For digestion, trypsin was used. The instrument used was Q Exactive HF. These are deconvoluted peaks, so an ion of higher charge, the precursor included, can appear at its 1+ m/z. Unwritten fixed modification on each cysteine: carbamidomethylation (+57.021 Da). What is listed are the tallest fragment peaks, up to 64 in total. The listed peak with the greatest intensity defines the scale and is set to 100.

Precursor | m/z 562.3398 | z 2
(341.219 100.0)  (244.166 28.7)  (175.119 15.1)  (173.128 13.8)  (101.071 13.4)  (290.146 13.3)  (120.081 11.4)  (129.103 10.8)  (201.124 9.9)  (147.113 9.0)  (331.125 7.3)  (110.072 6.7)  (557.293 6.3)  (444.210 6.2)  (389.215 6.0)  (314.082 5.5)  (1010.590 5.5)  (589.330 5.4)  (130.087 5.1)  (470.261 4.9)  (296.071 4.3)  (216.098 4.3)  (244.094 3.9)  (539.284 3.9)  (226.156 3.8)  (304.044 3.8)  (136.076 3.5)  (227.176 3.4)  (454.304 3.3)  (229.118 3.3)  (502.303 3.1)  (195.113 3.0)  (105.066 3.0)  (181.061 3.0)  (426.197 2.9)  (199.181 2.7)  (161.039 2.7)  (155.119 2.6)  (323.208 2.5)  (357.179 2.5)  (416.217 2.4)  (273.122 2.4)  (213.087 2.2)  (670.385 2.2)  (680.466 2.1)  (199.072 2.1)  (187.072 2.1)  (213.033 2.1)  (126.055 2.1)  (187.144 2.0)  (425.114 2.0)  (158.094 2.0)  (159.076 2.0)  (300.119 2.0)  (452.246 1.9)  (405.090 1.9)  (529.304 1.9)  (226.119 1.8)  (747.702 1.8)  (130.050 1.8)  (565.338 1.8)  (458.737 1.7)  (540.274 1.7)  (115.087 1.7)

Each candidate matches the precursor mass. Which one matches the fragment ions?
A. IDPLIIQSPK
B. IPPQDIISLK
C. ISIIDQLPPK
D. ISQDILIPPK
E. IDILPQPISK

Answer: D, ISQDILIPPK.

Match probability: 0.99
Peak assignments: immonium Q = 101.071; y1-H2O = 129.103; y1-NH3 = 130.087; y1 = 147.113; a2 = 173.128; int(PP) = 195.113; int(IL-CO) = 199.181; b2 = 201.124; int(SQ) = 216.098; y2-H2O = 226.156; int(IL) = 227.176; int(DI) = 229.118; int(QD) = 244.094; y2 = 244.166; y3-H2O = 323.208; int(SQD) = 331.125; y3 = 341.219; int(QDI) = 357.179; a4 = 416.217; b4-H2O = 426.197; b4 = 444.210; y4 = 454.304; int(QDIL) = 470.261; b5-H2O = 539.284; b5 = 557.293; y6 = 680.466; y9 = 1010.590